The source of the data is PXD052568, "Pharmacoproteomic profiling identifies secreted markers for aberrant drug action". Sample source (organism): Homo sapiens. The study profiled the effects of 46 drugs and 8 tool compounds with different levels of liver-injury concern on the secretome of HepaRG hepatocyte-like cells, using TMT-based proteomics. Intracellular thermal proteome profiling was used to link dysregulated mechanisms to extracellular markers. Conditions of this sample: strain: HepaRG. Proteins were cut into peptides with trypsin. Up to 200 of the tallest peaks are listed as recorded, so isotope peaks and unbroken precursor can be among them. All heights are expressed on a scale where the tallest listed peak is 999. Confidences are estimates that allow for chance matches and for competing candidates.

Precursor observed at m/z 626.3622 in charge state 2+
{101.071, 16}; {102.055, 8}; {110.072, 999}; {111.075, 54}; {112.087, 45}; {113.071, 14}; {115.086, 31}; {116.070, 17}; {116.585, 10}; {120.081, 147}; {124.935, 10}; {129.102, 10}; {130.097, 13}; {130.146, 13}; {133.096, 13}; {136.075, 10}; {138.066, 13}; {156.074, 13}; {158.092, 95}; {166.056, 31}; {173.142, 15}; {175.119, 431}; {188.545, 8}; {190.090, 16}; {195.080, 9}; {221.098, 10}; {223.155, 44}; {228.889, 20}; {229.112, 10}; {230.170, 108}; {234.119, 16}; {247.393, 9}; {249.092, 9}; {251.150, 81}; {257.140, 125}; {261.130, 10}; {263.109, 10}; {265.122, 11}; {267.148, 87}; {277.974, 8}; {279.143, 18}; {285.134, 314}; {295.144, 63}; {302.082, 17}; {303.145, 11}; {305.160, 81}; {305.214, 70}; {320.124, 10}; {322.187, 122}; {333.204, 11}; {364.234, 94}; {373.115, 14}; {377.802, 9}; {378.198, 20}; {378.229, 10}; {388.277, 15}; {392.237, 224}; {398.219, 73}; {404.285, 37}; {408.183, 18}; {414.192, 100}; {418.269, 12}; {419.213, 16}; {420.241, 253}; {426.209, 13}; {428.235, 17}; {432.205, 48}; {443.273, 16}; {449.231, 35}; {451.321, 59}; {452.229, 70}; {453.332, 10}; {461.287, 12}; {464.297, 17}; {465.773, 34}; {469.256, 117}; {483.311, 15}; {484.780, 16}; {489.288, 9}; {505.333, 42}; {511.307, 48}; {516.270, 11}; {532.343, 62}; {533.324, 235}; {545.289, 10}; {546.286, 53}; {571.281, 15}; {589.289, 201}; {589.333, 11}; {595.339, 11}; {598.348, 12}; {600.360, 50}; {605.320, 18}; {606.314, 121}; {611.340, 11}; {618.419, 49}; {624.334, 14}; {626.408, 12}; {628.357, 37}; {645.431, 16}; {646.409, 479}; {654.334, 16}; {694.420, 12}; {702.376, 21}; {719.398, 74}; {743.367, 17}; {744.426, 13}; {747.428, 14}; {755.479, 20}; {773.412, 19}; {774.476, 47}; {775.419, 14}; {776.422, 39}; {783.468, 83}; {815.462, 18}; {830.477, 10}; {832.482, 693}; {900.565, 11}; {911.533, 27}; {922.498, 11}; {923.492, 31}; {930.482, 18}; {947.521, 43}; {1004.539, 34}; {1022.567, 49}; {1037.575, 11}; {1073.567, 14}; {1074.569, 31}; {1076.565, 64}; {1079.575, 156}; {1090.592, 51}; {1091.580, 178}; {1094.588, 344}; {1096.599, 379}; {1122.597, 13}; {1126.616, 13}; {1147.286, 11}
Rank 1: [+304.2071]-DIIHFFR 0.99
Elemental formula: C54[13C]7H91N13[15N]2O13; Theoretical neutral mass: 1250.7096 Da; Mass error: +0.2 ppm; Explained intensity: 64%; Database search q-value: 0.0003; Protein: Double-strand break repair protein MRE11 (MRE11, P49959); Position in protein: 394-400; Neutral mass: 1250.710 Da; Residues whose order the peaks leave open: none
Peak identities:
110.07,Imm-H
111.08,Imm-H isotope
112.09,Imm-R-NH3
120.08,Imm-F
130.15,reporter ion
158.09,y1-NH3
175.12,y1
223.16,int(IH-CO)
251.15,int(IH)
257.14,int(HF-CO)
285.13,int(HF)
295.14,y4-NH3++
305.16,y2-NH3
305.21,whole tag
322.19,y2
364.23,int(IIH)
392.24,b4++
398.22,int(IHF)
420.24,b1
432.21,int(HFF)
452.23,y3-NH3
465.77,b5++
469.26,y3
505.33,a2
533.32,b2
545.29,int(IHFF)
589.29,y4-NH3
606.31,y4
618.42,a3
646.41,b3
702.38,y5-NH3
719.40,y5
783.47,b4
815.46,y6-NH3
832.48,y6